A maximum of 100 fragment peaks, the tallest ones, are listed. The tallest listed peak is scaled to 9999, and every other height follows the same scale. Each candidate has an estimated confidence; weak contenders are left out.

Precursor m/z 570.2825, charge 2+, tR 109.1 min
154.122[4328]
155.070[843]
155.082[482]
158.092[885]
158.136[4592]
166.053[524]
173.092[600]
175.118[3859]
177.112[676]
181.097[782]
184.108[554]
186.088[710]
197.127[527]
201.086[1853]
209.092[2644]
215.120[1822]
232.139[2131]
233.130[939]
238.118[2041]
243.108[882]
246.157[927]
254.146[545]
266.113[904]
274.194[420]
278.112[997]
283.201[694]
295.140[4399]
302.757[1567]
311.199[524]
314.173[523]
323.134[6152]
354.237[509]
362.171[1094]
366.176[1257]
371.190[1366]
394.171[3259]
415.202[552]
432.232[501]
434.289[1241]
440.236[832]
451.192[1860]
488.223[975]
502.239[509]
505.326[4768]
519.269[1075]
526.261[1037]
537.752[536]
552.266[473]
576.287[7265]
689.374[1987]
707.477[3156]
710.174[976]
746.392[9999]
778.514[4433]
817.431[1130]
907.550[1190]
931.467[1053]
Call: (pyro)-QPGGAGLGSWAR (0.99)
Calculated monoisotopic mass: 1138.5520 Da
Precursor error: -1.3 ppm
Protein: SBP-type domain-containing protein (CHLRE_01g070932v5, A0A2K3E8I6)
Location: 316-327
Taxon: Chlamydomonas reinhardtii
Peak identities: 155.08 int PG | 158.09 y_1-NH3 | 175.12 y_1 | 181.10 a_2 | 186.09 int GGA | 209.09 b_2 | 238.12 a_3 | 243.11 int GGAG | 246.16 y_2 | 266.11 b_3 | 295.14 a_4 | 323.13 b_4 | 366.18 a_5 | 394.17 b_5 | 415.20 y_3-NH3 | 432.23 y_3 | 451.19 b_6 | 502.24 y_4-NH3 | 519.27 y_4 | 576.29 y_5 | 689.37 y_6 | 746.39 y_7 | 817.43 y_8 | 931.47 y_10

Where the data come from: Sample origin: Chlamydomonas reinhardtii. Protease used: trypsin. Precursors were fragmented using HCD; instrument: Q Exactive HF.